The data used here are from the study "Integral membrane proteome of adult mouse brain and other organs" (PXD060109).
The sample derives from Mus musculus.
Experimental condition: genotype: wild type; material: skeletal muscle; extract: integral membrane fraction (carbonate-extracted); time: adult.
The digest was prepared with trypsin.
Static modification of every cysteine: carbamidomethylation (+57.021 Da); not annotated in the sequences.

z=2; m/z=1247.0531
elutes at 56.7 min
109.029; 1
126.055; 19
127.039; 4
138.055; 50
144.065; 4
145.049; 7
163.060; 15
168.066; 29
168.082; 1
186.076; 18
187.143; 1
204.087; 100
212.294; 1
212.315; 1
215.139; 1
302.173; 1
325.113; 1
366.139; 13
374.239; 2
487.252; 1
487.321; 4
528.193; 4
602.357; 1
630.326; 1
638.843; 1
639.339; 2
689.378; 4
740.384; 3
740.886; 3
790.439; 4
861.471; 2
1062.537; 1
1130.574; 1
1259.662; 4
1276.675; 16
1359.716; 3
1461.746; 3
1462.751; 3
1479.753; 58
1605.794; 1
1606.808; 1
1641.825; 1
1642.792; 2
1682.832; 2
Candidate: ITSN[+1216.4229]ATSDLNIK - fairly high, 90%
PTMs: an N-glycan of composition HexNAc2Hex5 on N4
Chemical formula: C99H169N17O56
Mass error: +0.7 ppm
Share of listed intensity explained: 82%
Bonds covered: 9 of 11
Residues whose order the peaks leave open: I1-T2, N10-I11
Fragment annotation: 374.239 [y3+], 487.321 [y4+], 602.357 [y5+], 689.378 [y6+], 790.439 [y7+], 861.471 [y8+], 1062.537 [y10+], 215.139 [b2+], 302.173 [b3+], 487.252 [b5+], 1130.574 [b11+], 187.143 [a2+], 138.055 [HexNAc fragment], 144.065 [HexNAc fragment], 168.066 [HexNAc-2H2O], 186.076 [HexNAc-H2O], 204.087 [HexNAc], 366.139 [HexHexNAc], 528.193 [Hex2HexNAc], 638.843 [Y0++], 740.384 [Y1++], 1276.675 [Y0+], 1479.753 [Y1+], 1682.832 [Y2+], 639.339 [Y0++ isotope], 740.886 [Y1++ isotope]